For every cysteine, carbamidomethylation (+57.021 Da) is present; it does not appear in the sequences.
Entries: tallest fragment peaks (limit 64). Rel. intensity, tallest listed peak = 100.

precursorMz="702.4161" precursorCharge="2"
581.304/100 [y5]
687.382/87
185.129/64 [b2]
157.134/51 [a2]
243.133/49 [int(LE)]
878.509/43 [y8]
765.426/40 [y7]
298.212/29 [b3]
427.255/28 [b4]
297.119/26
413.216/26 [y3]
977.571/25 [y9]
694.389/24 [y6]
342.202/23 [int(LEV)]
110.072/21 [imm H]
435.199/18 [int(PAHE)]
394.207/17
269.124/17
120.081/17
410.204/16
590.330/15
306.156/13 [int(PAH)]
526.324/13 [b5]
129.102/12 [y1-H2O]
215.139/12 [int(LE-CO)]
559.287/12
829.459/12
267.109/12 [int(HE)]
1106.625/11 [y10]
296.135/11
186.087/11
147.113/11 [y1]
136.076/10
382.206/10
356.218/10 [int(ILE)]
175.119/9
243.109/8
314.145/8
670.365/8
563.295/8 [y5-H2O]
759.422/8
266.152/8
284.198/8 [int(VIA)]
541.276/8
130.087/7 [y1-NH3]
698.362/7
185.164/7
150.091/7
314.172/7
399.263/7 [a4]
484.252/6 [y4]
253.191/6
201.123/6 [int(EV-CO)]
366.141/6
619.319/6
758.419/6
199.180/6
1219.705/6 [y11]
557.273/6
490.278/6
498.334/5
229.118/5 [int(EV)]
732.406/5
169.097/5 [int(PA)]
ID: AILEVIALPAHEK
Assignment confidence: 99%
Chemical formula: C65H110N16O18 | Error: -0.5 ppm | Share of listed intensity explained: 63% | Backbone bonds with an ion: 10 of 12 | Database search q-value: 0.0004

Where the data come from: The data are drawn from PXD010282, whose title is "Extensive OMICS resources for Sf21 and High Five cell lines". Organisms in this study: Spodoptera frugiperda and Trichoplusia ni. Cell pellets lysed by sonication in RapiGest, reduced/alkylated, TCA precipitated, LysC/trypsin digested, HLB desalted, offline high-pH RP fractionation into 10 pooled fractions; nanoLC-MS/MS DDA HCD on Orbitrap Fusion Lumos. Recorded for this sample: strain: Sf21; material: cells; extract: tryptic peptides, high pH reversed-phase prefractionated; method: MaxQuant Andromeda peak list, HCD FTMS. Digested with trypsin. Fragment peaks have been charge-reduced to 1+ wherever their charge could be determined.